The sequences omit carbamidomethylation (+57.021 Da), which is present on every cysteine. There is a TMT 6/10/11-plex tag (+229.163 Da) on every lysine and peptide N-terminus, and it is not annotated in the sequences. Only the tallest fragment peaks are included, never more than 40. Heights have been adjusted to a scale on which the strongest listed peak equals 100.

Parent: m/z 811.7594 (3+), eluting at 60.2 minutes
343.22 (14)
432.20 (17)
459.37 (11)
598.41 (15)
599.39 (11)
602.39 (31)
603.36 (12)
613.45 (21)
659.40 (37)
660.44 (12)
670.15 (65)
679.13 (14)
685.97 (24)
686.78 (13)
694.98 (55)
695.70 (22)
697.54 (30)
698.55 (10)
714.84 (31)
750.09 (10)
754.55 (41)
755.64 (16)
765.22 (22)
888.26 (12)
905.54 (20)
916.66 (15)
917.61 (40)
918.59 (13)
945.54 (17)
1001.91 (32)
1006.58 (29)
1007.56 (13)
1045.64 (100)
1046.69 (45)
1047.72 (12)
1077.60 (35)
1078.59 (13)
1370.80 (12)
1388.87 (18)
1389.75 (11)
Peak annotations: [(343.22, "b1"), (432.20, "y3"), (459.37, "b7 2+"), (598.41, "b4"), (602.39, "y5"), (603.36, "y5 isotope"), (613.45, "b10-H2O 2+"), (659.40, "y6"), (660.44, "y6 isotope"), (670.15, "b11-H2O 2+"), (679.13, "b11 2+"), (685.97, "y13-H2O 2+"), (694.98, "y13 2+"), (697.54, "b5"), (698.55, "b5 isotope"), (714.84, "b12 2+"), (750.09, "y14-H2O 2+"), (754.55, "b6"), (755.64, "b6 isotope"), (765.22, "b13 2+"), (888.26, "b15 2+"), (905.54, "y8"), (916.66, "b16 2+"), (917.61, "b7"), (1001.91, "b18 2+"), (1006.58, "y9"), (1007.56, "y9 isotope"), (1045.64, "b8"), (1046.69, "b8 isotope"), (1077.60, "y10"), (1078.59, "y10 isotope"), (1388.87, "y13"), (1389.75, "y13 isotope")]
Call: IPSAVGYQPTLATDMGGLQER
Confidence: 0.99
Elemental formula: C103[13C]4H174N27[15N]O34S
Mass error: -0.4 ppm
Matched intensity: 90%
Bonds covered: 12 of 20
Protein match: ATP synthase subunit beta (PECAL_5P13680, A0A8J2STP4)
Organism: Pelagomonas calceolata
Precursor neutral mass: 2432.256 Da
Stretches of unproven order: P2-A4, P9-L11, D14-M15, G17-L18, Q19-R21

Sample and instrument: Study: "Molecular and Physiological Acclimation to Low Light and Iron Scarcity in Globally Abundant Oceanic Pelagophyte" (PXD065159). Material from Pelagomonas calceolata was analysed. The sample: strain: CCMP1756; material: cells; medium: Aquil synthetic seawater; mixed conditions: iron replete, deplete and resupply at high and low light, day and night, plus pooled reference; fraction: 3. Protein digestion was performed with trypsin. The fragmentation method was CID, and the measurements were made on LTQ Orbitrap Velos. Fragments were measured at unit resolution, so match them within 0.5 m/z.